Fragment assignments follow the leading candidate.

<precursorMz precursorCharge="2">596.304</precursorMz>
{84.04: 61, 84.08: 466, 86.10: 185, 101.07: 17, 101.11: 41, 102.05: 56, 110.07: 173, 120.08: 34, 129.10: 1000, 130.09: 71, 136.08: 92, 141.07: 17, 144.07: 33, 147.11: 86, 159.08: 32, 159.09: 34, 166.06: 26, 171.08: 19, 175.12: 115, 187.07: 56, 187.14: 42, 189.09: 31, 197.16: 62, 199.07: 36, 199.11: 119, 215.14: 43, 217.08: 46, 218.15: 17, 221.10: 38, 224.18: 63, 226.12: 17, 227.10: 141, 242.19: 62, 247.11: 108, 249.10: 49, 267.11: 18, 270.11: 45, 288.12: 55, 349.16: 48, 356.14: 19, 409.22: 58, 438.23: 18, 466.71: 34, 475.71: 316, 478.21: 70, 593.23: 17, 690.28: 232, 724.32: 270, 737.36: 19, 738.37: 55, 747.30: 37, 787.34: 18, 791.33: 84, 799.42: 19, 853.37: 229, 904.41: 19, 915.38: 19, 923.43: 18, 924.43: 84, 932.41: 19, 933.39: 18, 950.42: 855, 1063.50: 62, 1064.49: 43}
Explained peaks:
950.42,y8
84.08,imm(K-NH3)
475.71,y8++
724.32,y6
853.37,y7
86.10,imm(L/I)
175.12,y1
224.18,b2-H2O
1063.50,y9
242.19,b2
84.04,imm(E-H2O)
409.22,y3
102.05,imm(E)
101.11,a1
466.71,y8-H2O++
120.08,imm(F)
356.14,internal PEE
932.41,y8-H2O
933.39,y8-NH3
ID: KLPEEGESFR
Certainty: confident
Monoisotopic mass: 1190.5932 Da; Share of listed intensity explained: 47%; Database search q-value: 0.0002; Protein: Synembryn-A (MEDL_45768, A0A8S3TNJ0); Location: 381-390; Taxon: Mytilus edulis; Precursor neutral mass: 1190.593 Da

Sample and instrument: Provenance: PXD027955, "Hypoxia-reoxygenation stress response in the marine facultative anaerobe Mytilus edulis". Sample from Mytilus edulis. Conditions of this sample: material: digestive gland mitochondria; extract: phosphoprotein enrichment; treatment: normoxic control. Digestion enzyme: trypsin. MS/MS acquired on Q Exactive.